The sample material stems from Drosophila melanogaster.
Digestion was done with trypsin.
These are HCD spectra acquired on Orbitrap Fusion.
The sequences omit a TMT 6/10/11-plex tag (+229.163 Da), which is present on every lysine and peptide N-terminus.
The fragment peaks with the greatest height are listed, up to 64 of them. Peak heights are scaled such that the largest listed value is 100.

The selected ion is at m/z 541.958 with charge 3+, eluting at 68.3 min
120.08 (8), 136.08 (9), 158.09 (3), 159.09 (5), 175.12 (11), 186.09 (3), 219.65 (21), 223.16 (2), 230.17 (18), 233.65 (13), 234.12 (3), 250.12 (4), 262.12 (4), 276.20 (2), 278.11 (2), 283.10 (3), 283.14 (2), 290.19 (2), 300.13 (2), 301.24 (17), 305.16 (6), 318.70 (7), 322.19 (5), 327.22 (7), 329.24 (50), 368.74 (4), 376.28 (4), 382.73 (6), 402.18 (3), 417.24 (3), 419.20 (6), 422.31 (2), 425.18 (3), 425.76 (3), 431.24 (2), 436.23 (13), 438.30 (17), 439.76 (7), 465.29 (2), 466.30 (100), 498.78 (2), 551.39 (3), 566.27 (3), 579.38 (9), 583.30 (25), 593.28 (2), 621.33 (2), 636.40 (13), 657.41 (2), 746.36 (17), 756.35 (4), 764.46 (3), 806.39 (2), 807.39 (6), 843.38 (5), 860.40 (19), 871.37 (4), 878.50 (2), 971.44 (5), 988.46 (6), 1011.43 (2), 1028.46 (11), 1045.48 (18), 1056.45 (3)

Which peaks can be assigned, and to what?
- 175.12: y1
- 322.19: y2
- 436.23: y3
- 583.30: y4
- 746.36: y5
- 860.40: y6
- 988.46: y7
- 1045.48: y8
- 329.24: b1
- 466.30: b2
- 233.65: b2^2+
- 579.38: b3
- 290.19: b3^2+
- 636.40: b4
- 318.70: b4^2+
- 764.46: b5
- 382.73: b5^2+
- 878.50: b6
- 439.76: b6^2+
- 158.09: y1-NH3
- 305.16: y2-NH3
- 419.20: y3-NH3
- 566.27: y4-NH3
- 843.38: y6-NH3
- 971.44: y7-NH3
- 1028.46: y8-NH3
- 431.24: b6-NH3^2+
- 301.24: a1
- 438.30: a2
- 551.39: a3
- 186.09: int. GQ
- 234.12: int. FN-CO
- 250.12: int. NY-CO
- 262.12: int. FN
- 278.11: int. NY
- 300.13: int. GQN
- 425.18: int. NYF
- 120.08: immonium F
- 136.08: immonium Y
- 230.17: cleaved tag

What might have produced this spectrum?
VHIGQNYFNFR [99%]

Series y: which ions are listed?
y1, y2, y3, y4, y5, y6, y7 and y8.

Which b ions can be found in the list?
b1, b2, b3, b4, b5 and b6.

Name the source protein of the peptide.
Crossveinless d (cv-d, Q9VF24), residues 1337 to 1347.

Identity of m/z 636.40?
The annotation at m/z 636.40 is b4, which stands for the first 4 residues (VHIG), charge 1+.